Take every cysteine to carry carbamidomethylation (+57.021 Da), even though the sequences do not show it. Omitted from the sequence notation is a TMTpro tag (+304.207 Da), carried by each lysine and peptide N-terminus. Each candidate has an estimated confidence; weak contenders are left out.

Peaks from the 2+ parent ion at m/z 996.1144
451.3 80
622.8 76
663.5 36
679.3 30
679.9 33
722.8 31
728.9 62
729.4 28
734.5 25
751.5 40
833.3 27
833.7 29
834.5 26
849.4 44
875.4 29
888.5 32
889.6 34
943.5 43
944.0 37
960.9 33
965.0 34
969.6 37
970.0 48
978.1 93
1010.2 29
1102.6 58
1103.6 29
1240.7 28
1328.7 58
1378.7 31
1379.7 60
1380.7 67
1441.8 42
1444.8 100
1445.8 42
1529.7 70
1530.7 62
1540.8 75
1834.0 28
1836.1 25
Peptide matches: {"GFLEHVDLLLVK": "99%"}
Elemental formula: C82[13C]14H157N17[15N]4O23
Precursor mass error: +1.5 ppm
Bonds covered: 6 of 11
Organism: Streptomyces formicae
Observed mass: 1990.214 Da
Residues the ladder does not order: G1-E4, V6-D7
Ions assigned: y1 at 451.3; y3 at 663.5; b4 at 751.5; b5 at 888.5; y5 at 889.6; b6-H2O at 969.6; b7 at 1102.6; y8 at 1240.7; b9 at 1328.7; b10 at 1441.8; b11 at 1540.8

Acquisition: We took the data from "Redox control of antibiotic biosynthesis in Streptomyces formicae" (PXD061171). Sample origin: Streptomyces formicae. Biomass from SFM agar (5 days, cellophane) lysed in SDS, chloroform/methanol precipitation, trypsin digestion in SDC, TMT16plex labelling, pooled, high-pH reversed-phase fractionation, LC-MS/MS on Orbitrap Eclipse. Sample conditions: material: whole-cell biomass; medium: SFM agar; time: 5 days growth. The proteins had been digested by trypsin. The instrument was Orbitrap Eclipse, and the fragmentation method was CID. Fragment m/z values are accurate only to about 0.5.